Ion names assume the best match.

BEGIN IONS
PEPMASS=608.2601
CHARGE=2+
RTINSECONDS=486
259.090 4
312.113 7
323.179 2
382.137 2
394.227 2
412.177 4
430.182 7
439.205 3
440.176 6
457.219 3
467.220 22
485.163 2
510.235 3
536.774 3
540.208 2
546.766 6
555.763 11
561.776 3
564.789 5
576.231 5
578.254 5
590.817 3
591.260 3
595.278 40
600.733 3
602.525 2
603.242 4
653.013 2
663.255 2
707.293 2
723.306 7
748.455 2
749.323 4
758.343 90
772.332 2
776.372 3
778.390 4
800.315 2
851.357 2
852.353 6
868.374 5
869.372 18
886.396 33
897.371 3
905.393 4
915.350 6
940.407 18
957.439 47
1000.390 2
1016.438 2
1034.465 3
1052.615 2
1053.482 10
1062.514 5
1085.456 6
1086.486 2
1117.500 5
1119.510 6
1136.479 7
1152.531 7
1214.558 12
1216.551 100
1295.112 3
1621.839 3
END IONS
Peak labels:
b2 259.090
b3-18 312.113
b4-18 440.176
y3 467.220
y4-17 578.254
y4 595.278
b5-18 603.242
y5 758.343
y6-18 868.374
y6-17 869.372
y6 886.396
b7 905.393
y7-17 940.407
y7 957.439
b8-18 1016.438
b8 1034.465
y8 1086.486
Candidate peptides:
1) EEAQYQREY [almost certain, 99%]
Mods: none | Calculated mass: 1214.5204 Da | Error: -12.1 ppm | Bonds covered: 8 of 8 | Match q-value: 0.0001 | From protein: Beclin-1 (BECN1, Q14457) | Neutral mass: 1214.506 Da | Stretches of unproven order: none

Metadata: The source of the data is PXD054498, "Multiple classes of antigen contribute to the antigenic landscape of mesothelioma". Species sampled: Homo sapiens. Sample conditions: material: pleural effusion cells; clinical group: epithelioid malignant pleural mesothelioma; extract: HLA class I peptides (W6/32 immunoprecipitation). Protease: none. The mass spectrometer was Bruker Daltonics timsTOF series.